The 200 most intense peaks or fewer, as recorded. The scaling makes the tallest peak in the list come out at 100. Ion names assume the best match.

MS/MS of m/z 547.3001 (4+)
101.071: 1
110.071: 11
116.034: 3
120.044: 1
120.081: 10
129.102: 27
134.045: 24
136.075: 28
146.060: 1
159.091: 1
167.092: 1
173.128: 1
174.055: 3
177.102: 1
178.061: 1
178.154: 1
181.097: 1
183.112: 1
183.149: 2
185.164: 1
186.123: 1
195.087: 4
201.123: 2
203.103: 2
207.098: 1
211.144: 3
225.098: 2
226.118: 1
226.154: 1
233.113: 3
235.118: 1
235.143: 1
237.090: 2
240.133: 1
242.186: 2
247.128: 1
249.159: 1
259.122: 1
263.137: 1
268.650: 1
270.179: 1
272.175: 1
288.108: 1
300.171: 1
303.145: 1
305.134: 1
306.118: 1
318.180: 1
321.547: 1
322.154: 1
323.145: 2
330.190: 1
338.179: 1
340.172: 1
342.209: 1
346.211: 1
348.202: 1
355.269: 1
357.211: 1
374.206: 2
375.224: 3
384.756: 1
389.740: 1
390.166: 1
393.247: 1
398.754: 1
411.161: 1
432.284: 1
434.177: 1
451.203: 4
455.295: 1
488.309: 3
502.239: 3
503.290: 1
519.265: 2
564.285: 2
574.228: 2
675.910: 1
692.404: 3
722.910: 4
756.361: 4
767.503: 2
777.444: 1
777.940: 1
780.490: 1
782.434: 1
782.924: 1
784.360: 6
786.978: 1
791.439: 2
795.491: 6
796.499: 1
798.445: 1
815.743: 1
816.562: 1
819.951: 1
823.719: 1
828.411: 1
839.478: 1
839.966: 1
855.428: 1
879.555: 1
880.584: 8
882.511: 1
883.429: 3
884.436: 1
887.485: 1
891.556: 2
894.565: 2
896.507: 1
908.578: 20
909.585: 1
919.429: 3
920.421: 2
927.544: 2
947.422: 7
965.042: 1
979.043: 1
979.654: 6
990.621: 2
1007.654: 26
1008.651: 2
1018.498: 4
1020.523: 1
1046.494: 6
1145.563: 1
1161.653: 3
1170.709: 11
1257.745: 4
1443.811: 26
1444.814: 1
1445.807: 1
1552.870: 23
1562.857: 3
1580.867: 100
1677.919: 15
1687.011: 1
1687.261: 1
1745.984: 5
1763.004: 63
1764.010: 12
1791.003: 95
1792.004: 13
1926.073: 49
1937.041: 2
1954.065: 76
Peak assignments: 134.045 -> y1 +D | 233.113 -> y2 +V | 226.154 -> b2 +KP | 795.491 -> b6 | 908.578 -> b7 +I | 1007.654 -> b8 +V | 1170.709 -> b9 +Y | 1257.745 -> b10 +S | 1443.811 -> b12 +AD | 1580.867 -> b13 +H | 1677.919 -> b14 +P | 1791.003 -> b15 +L | 1954.065 -> b16 +Y | 116.034 -> y1-H2O | 389.740 -> b6-NH3²⁺ | 891.556 -> b7-NH3 | 990.621 -> b8-NH3 | 1562.857 -> b13-H2O | 887.485 -> b15-NH3²⁺ | 1937.041 -> b16-NH3 | 767.503 -> a6 | 880.584 -> a7 | 979.654 -> a8 | 1552.870 -> a13 | 1763.004 -> a15 | 1926.073 -> a16 | 183.149 -> int(PL-CO) | 211.144 -> int(PL) | 235.118 -> int(HP) | 235.143 -> int(VY-CO) | 263.137 -> int(VY) | 272.175 -> int(WI-CO) | 300.171 -> int(WI) | 348.202 -> int(HPL) | 374.206 -> int(PLY) | 411.161 -> int(SADH) | 780.490 -> int(PRKVWI) | 110.071 -> H immonium | 136.075 -> Y immonium | 159.091 -> W immonium | 796.499 -> b6 isotope | 909.585 -> b7 isotope | 1008.651 -> b8 isotope | 1444.814 -> b12 isotope | 1445.807 -> b12 2nd isotope | 1764.010 -> a15 isotope | 1792.004 -> b15 isotope
Leading candidate: KPRKVWIVYSADHPLYVD (99%)
Mods: none
Elemental formula: C104H156N26O26
Monoisotopic mass: 2185.1684 Da
Error: +1.3 ppm
Matched intensity: 79%
Bonds covered: 12 of 17
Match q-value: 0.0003
Protein's organism: Bos taurus
Residues whose order the peaks leave open: K1-P2, R3-W6, A11-D12

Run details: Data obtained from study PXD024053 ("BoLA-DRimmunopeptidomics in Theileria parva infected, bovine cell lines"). The sample under study is from Bos taurus. Digestion enzyme: none used.